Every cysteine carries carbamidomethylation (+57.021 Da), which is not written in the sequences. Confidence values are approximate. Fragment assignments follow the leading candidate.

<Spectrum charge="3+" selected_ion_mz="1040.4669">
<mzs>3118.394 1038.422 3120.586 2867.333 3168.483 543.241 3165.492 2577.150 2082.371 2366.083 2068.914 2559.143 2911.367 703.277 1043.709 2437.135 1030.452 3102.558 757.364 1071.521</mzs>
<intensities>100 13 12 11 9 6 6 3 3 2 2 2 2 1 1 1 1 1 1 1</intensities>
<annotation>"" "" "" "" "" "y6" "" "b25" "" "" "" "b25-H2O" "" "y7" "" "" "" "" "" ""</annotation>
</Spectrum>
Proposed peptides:
1. ALRDGAELGEAGGSTPNTVTMEMQCPPGN[Deamidated]AS - low, 55%
Neutral mass: 3118.379 Da

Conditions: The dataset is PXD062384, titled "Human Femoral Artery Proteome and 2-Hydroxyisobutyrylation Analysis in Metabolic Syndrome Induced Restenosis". The sample comes from Homo sapiens. The sample was digested using trypsin. Source instrument: timsTOF Pro. The software merged each recognised isotope cluster into one peak at charge 1.